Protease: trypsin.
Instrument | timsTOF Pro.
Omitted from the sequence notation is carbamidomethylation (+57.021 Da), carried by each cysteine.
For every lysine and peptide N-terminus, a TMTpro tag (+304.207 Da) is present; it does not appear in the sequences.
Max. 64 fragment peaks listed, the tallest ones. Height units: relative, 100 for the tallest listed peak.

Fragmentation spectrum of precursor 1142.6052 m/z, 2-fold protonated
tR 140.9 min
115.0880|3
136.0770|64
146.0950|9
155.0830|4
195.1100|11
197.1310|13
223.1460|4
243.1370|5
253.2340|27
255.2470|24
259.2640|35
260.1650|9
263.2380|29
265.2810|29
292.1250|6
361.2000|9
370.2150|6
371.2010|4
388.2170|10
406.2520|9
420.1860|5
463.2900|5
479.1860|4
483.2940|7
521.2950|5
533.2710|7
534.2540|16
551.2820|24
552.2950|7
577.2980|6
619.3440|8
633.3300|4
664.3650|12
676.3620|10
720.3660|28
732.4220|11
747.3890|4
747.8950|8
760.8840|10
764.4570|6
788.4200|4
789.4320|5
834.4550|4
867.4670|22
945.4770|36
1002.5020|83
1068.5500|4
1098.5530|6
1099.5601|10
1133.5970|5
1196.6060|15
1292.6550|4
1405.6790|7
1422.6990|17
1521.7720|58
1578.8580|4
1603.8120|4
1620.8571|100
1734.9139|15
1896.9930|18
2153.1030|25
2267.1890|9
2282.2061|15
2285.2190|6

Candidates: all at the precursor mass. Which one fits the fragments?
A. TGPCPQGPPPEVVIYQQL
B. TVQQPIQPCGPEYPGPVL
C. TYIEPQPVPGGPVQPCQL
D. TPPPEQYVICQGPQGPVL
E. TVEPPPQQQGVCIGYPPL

Best fit: A
Matched b and y ions by option: 15 for A, 1 for B, 4 for C, 2 for D and 1 for E.

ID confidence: 0.99
Matched peaks: 136.0770 [immonium Y], 155.0830 [internal GP], 243.1370 [y2-17], 260.1650 [y2], 388.2170 [y3], 420.1860 [internal YQQ], 463.2900 [b2], 533.2710 [y4-18], 534.2540 [y4-17], 551.2820 [y4], 619.3440 [internal PPPEVV], 664.3650 [y5], 720.3660 [b4], 945.4770 [b6], 1002.5020 [b7], 1099.5601 [b8], 1133.5970 [precursor-18^2+], 1196.6060 [b9], 1405.6790 [b11-17], 1422.6990 [b11], 1521.7720 [b12], 1603.8120 [b13-17], 1620.8571 [b13], 1896.9930 [b15], 2153.1030 [b17]